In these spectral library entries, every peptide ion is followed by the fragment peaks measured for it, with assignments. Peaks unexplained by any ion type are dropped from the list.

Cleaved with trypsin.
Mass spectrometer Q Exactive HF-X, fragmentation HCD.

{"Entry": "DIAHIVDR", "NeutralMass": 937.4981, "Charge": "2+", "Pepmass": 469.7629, "x": [110.073, 157.136, 158.095, 175.122, 181.111, 185.131, 201.126, 209.106, 223.158, 229.121, 251.153, 273.123, 290.151, 300.161, 320.186, 322.192, 355.705, 389.219, 409.224, 412.248, 437.220, 461.251, 502.305, 550.305, 639.365, 710.404], "intensity": [40, 33, 4, 50, 8, 13, 100, 25, 7, 36, 7, 4, 4, 4, 70, 9, 48, 35, 10, 7, 19, 5, 69, 5, 41, 51], "ion": ["immonium H", "IA-CO internal", "y1-NH3", "y1", "AH-CO internal", "IA internal", "a2", "AH internal", "HI-CO internal", "b2", "HI internal", "y2-NH3", "y2", "b3", "y5^2+", "IAH internal", "y6^2+", "y3", "a4", "y7^2+", "b4", "precursor-NH3^2+", "y4", "b5", "y5", "y6"]}
Estimated probability: 0.99

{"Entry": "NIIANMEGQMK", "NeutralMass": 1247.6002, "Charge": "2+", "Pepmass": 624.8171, "x": [101.073, 129.104, 130.088, 147.115, 157.135, 185.131, 186.090, 200.142, 228.137, 278.156, 299.176, 341.223, 463.239, 592.285, 723.323, 837.370, 891.383, 908.407, 1021.493], "intensity": [4, 9, 3, 7, 3, 3, 4, 100, 49, 4, 3, 12, 13, 7, 7, 16, 3, 35, 40], "ion": ["immonium Q", "y1-H2O", "y1-NH3", "y1", "IA-CO internal", "IA internal", "AN internal", "a2", "b2", "y2", "IAN internal", "b3", "y4", "y5", "y6", "y7", "y8-NH3", "y8", "y9"]}
Estimated probability: 0.99

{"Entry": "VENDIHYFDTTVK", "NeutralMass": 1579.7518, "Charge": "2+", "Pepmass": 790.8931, "x": [110.073, 120.083, 129.104, 130.088, 147.115, 201.126, 229.121, 230.081, 244.096, 246.184, 326.140, 343.165, 347.231, 359.124, 448.282, 458.193, 505.758, 562.300, 563.312, 676.838, 680.346, 708.339, 710.379, 732.358, 741.362, 781.890, 782.387, 871.402, 873.444, 1010.506, 1018.479, 1123.590, 1133.503, 1317.599], "intensity": [17, 10, 41, 25, 68, 43, 63, 11, 13, 34, 12, 30, 16, 11, 57, 70, 29, 13, 14, 50, 14, 33, 35, 11, 24, 19, 26, 20, 63, 100, 10, 21, 27, 16], "ion": ["immonium H", "immonium F", "y1-H2O", "y1-NH3", "y1", "a2", "b2", "ND internal", "EN internal", "y2", "b3-NH3", "b3", "y3", "END internal", "y4", "b4", "y8^2+", "y9^2+", "y5", "y11^2+", "a6", "b6", "y6", "y12-H2O^2+", "y12^2+", "precursor-H2O^2+", "precursor-H2O^2+ isotope", "b7", "y7", "y8", "b8", "y9", "b9", "b11-H2O"]}
Estimated probability: 0.99

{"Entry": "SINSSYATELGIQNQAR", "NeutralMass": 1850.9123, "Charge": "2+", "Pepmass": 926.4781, "x": [136.077, 173.131, 175.121, 201.126, 202.085, 246.159, 315.170, 374.218, 384.191, 402.204, 471.225, 488.264, 616.326, 634.291, 705.333, 723.342, 729.410, 786.432, 806.376, 899.519, 935.422, 1028.562, 1129.610, 1182.645, 1200.648, 1363.713, 1450.750, 1537.783], "intensity": [5, 29, 14, 24, 15, 11, 23, 8, 7, 9, 17, 23, 42, 13, 8, 5, 18, 100, 5, 55, 8, 36, 66, 6, 69, 35, 16, 9], "ion": ["immonium Y", "a2", "y1", "b2", "NS internal", "y2", "b3", "y3", "b4-H2O", "b4", "b5-H2O", "y4", "y5", "b6-H2O", "b7-H2O", "b7", "y6", "y7", "b8-H2O", "y8", "b9-H2O", "y9", "y10", "y11-H2O", "y11", "y12", "y13", "y14"]}
Estimated probability: 0.99